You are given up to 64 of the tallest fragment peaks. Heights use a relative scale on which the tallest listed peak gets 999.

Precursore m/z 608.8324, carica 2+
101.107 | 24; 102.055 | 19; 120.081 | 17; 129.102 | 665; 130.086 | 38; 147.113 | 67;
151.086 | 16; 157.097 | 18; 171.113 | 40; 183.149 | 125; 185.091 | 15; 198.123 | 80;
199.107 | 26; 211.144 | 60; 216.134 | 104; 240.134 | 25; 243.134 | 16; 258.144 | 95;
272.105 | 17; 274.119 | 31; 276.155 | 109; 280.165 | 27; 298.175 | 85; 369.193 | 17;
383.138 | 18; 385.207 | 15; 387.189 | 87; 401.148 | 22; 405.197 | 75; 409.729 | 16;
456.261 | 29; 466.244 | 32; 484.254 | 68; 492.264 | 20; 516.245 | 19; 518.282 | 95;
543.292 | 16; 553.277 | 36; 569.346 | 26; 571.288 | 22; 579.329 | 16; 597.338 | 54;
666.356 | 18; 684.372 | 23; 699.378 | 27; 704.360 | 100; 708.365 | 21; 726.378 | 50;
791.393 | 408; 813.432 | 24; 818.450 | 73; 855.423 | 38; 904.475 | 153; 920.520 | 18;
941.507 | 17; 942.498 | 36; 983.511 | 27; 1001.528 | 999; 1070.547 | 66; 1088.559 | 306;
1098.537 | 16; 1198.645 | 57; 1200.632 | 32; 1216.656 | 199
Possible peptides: {"KSPLSWIEEK": "99%"}
Calculated mass: 1215.6499 Da | Bonds covered: 9 of 9
Annotation:
101.107 | 24 [a1]; 102.055 | 19 [E immonium]; 120.081 | 17 [unassigned]; 129.102 | 665 [y1-H2O]; 130.086 | 38 [y1-NH3]; 147.113 | 67 [y1];
151.086 | 16 [unassigned]; 157.097 | 18 [int SP-CO]; 171.113 | 40 [unassigned]; 183.149 | 125 [int PL-CO]; 185.091 | 15 [int SP]; 198.123 | 80 [b2-H2O];
199.107 | 26 [b2-NH3]; 211.144 | 60 [int PL]; 216.134 | 104 [b2]; 240.134 | 25 [unassigned]; 243.134 | 16 [int IE]; 258.144 | 95 [y2-H2O];
272.105 | 17 [unassigned]; 274.119 | 31 [int SW]; 276.155 | 109 [y2]; 280.165 | 27 [int SPL-H2O]; 298.175 | 85 [int SPL]; 369.193 | 17 [unassigned];
383.138 | 18 [unassigned]; 385.207 | 15 [int SPLS]; 387.189 | 87 [y3-H2O]; 401.148 | 22 [unassigned]; 405.197 | 75 [y3]; 409.729 | 16 [unassigned];
456.261 | 29 [unassigned]; 466.244 | 32 [unassigned]; 484.254 | 68 [int PLSW]; 492.264 | 20 [y8-H2O²⁺]; 516.245 | 19 [int SWIE]; 518.282 | 95 [y4];
543.292 | 16 [unassigned]; 553.277 | 36 [unassigned]; 569.346 | 26 [unassigned]; 571.288 | 22 [unassigned]; 579.329 | 16 [unassigned]; 597.338 | 54 [int PLSWI];
666.356 | 18 [unassigned]; 684.372 | 23 [unassigned]; 699.378 | 27 [b6]; 704.360 | 100 [y5]; 708.365 | 21 [unassigned]; 726.378 | 50 [int PLSWIE];
791.393 | 408 [y6]; 813.432 | 24 [unassigned]; 818.450 | 73 [unassigned]; 855.423 | 38 [unassigned]; 904.475 | 153 [y7]; 920.520 | 18 [unassigned];
941.507 | 17 [b8]; 942.498 | 36 [unassigned]; 983.511 | 27 [y8-H2O]; 1001.528 | 999 [y8]; 1070.547 | 66 [b9]; 1088.559 | 306 [y9];
1098.537 | 16 [unassigned]; 1198.645 | 57 [unassigned]; 1200.632 | 32 [unassigned]; 1216.656 | 199 [parent]

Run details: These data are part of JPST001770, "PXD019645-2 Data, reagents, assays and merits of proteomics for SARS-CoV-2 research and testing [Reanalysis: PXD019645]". The proteins were cleaved with trypsin. Data were collected on Orbitrap Fusion Lumos.